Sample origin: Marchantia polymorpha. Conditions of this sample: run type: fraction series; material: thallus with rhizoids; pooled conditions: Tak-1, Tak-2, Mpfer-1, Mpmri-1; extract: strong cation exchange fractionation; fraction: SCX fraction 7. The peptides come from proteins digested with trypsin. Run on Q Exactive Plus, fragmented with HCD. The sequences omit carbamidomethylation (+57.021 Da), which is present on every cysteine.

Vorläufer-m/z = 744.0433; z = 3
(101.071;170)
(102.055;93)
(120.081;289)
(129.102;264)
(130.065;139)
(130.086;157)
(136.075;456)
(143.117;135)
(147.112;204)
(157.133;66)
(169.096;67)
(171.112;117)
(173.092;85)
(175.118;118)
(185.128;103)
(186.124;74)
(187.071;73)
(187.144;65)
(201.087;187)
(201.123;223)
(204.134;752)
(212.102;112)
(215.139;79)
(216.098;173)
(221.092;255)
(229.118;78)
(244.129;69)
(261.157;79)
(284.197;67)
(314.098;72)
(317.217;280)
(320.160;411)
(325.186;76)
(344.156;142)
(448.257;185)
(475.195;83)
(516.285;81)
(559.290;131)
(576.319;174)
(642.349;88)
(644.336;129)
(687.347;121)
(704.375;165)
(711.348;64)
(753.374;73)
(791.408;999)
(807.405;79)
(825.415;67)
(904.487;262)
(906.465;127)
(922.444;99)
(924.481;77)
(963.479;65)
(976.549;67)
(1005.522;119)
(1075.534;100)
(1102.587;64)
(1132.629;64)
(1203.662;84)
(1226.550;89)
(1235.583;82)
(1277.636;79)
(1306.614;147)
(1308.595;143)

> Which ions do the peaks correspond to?
147.112: y1+
204.134: y2+
317.217: y3+
448.257: y4+
576.319: y5+
704.375: y6+
791.408: y7+
904.487: y8+
1235.583: y11+
1306.614: y12+
221.092: b2+
320.160: b3+
825.415: b8+
924.481: b9+
129.102: y1-H2O+
130.086: y1-NH3+
186.124: y2-H2O+
559.290: y5-NH3+
687.347: y6-NH3+
516.285: b5-H2O+
807.405: b8-H2O+
906.465: b9-H2O+
1308.595: b13-H2O+
143.117: int. VA-CO
171.112: int. VA
187.071: int. AD
187.144: int. LT-CO
201.123: int. LS
215.139: int. LT
216.098: int. SQ
244.129: int. SGV
344.156: int. SQQ
475.195: int. SQQM
101.071: Q immonium
120.081: F immonium
136.075: Y immonium

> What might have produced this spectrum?
1. YGVLTFSGVADDTLSQQMLGK - very strong, 99%